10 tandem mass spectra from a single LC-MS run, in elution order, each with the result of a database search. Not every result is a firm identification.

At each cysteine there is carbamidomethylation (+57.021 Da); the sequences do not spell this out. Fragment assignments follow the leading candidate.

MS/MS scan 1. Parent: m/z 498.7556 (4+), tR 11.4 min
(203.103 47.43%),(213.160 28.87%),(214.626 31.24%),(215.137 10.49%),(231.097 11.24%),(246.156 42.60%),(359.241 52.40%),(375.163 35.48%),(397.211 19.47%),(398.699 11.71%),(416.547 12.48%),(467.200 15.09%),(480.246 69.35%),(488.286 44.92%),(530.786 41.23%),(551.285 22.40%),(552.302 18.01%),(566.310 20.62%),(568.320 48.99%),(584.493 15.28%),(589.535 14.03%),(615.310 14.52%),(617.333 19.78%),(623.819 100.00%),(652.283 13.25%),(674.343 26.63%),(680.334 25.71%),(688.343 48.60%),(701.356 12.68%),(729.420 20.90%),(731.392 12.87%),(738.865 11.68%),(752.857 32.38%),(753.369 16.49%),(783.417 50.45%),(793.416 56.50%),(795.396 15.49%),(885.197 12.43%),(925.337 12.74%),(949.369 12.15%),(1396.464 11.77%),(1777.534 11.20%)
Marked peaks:
b10++: 623.82
y3: 359.24
b11++: 688.34
y4: 488.29
y2: 246.16
b8++: 530.79
b12++: 752.86
b5-H2O: 729.42
b9++: 566.31
y5: 617.33
b10-NH3++: 615.31
Putative IDs:
#1 RPK(+72.02)HRPSEADEEELAR (confidence 35%)

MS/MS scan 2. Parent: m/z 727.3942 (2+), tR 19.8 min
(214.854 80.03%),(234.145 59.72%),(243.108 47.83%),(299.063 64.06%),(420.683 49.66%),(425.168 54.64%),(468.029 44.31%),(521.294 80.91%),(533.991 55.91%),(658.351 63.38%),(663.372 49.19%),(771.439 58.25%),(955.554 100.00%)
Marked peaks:
y8: 955.55
y4: 521.29
y5: 658.35
y2: 234.15
y6: 771.44
int NQ: 243.11
Putative IDs:
#1 GGAANQALLHSK(+72.02)SK (confidence 35%)

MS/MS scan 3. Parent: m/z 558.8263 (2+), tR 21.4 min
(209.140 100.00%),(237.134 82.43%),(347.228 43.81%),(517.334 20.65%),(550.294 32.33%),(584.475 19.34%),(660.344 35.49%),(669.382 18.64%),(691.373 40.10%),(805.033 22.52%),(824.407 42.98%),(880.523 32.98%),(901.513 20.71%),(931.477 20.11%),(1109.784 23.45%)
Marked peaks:
a2: 209.14
b2: 237.13
y2: 347.23
y7: 880.52
y4: 517.33
Putative IDs:
#1 HVTYVVAK(+72.02)K (confidence 35%)

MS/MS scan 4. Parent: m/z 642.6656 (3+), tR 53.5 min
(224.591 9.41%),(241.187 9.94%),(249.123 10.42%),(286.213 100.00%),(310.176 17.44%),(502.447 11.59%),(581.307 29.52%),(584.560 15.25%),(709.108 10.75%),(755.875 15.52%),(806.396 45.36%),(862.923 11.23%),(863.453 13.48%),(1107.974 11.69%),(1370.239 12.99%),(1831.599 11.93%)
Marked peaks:
a2: 286.21
y13++: 806.40
y9++: 581.31
y2: 310.18
y12++: 755.88
b7: 863.45
y14++: 862.92
int TF: 249.12
Putative IDs:
#1 K(+72.02)ITFSDVRPNQQEYK at M+1 (confidence 40%)

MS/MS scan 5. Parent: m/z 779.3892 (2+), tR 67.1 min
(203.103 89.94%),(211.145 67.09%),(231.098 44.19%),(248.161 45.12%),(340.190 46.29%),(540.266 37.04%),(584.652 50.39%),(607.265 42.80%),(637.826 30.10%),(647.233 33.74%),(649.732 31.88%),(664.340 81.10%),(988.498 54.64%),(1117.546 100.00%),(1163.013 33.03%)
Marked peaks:
y8: 1117.55
a2: 203.10
y10++: 664.34
int PI: 211.15
y7: 988.50
y2: 248.16
b2: 231.10
y4: 540.27
Putative IDs:
#1 TEPIETK(+72.02)FYETK (confidence 40%)

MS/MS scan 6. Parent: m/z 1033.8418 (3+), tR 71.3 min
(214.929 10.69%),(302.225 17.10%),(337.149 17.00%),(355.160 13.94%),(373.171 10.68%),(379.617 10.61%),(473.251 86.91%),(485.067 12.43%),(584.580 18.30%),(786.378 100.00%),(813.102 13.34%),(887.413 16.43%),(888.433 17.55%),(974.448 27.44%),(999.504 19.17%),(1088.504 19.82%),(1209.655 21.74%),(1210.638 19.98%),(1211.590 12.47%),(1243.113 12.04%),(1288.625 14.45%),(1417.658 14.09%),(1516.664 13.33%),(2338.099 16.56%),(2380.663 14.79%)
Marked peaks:
y8: 786.38
y5: 473.25
y10: 974.45
b11: 1209.66
y11: 1088.50
b9: 999.50
y9: 887.41
y12: 1288.63
y13: 1417.66
b4-H2O: 355.16
b4: 373.17
Putative IDs:
#1 EAATLEVERPLPM(+15.99)EVEK(+72.02)NSTPSEPGSGR at M+1 (confidence 40%)

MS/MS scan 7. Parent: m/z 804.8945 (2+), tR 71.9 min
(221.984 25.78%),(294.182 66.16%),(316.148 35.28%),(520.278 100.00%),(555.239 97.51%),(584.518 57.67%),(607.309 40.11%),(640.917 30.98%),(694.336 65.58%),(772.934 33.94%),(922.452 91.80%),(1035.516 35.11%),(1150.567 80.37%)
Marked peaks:
y4: 520.28
b5-H2O: 555.24
y8: 922.45
y10: 1150.57
y2: 294.18
y6: 694.34
y5: 607.31
int K(+72.02)D: 316.15
Putative IDs:
#1 EGAK(+72.02)DIDISSPEFK at M+1 (confidence 90%)
Bonds covered: 6 of 13

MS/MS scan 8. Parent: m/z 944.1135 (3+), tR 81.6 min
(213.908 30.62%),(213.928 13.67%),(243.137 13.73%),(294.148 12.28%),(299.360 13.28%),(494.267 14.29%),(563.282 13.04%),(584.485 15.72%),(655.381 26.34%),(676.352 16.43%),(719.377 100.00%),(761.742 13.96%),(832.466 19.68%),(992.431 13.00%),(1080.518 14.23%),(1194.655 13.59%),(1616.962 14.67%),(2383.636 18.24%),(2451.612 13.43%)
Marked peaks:
y5: 719.38
y5-CH4SO: 655.38
y6: 832.47
y3: 494.27
int IE: 243.14
b5: 563.28
y2: 294.15
Putative IDs:
#1 TAVQYIESSDSEEIETSELPQK(+72.02)M(+15.99)K (confidence 40%)

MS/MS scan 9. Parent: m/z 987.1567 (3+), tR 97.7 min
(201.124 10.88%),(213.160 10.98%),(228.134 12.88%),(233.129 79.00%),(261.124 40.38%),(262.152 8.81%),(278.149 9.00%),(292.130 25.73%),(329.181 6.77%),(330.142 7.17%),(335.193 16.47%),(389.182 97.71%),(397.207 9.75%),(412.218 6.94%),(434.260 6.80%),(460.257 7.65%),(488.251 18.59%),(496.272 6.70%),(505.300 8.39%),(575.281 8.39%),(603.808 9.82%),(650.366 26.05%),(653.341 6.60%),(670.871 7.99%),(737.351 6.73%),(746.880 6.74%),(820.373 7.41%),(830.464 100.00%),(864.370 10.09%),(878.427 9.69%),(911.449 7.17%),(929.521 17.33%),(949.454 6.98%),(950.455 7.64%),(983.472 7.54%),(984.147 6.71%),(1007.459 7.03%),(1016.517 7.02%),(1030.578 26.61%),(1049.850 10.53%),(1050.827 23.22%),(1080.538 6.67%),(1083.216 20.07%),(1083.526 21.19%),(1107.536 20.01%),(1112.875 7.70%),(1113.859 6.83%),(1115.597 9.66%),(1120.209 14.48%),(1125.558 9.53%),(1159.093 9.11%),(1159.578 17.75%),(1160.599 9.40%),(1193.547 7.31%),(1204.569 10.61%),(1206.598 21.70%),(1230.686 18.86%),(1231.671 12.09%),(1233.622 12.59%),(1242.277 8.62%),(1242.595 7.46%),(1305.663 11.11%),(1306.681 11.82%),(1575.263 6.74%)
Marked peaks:
y8: 830.46
y10: 1030.58
y11: 1230.69
y9: 929.52
y3: 335.19
b8: 864.37
int PVEA: 397.21
y5: 505.30
y12-H2O++: 670.87
b11: 1193.55
b18-NH3++: 1007.46
y4: 434.26
Putative IDs:
#1 NASTFEDVTQ(+0.98)VSSAYQK(+72.02)TVPVEAVTSK (confidence 20%)
#2 NASTFEDVTQVSSAYQK(+72.02)TVPVEAVTSK at M+1 (confidence 10%)

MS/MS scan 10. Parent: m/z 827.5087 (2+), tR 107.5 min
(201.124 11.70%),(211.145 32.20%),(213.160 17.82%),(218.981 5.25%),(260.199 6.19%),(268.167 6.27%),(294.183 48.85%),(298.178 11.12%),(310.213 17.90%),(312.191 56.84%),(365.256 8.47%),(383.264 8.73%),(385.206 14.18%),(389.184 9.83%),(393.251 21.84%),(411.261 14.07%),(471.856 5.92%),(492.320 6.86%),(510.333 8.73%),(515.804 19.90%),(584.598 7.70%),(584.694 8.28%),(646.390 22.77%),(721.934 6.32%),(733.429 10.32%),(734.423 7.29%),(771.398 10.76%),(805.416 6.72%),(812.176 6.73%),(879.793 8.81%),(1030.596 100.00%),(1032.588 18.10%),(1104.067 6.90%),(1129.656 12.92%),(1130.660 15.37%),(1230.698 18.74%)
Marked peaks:
y9: 1030.60
int PIT: 312.19
int PIT-H2O: 294.18
y6: 646.39
y9++: 515.80
y11: 1230.70
b3: 310.21
b2: 213.16
y10 13C: 1130.66
int PITV: 411.26
y10: 1129.66
int TVP: 298.18
y7: 733.43
y2: 260.20
Putative IDs:
#1 VLPITVPK(+72.02)SPAFALK at M+1 (confidence 90%)
Bonds covered: 8 of 14

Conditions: The sample was prepared from Homo sapiens. Recorded for this sample: strain: HepG2; material: cells; health: hepatoblastoma; genotype: SIRT1 knockout; extract: lysine lactylation peptide enrichment (pan anti-Kla). Cleavage enzyme: trypsin. Spectra from Q Exactive HF, fragmentation method HCD.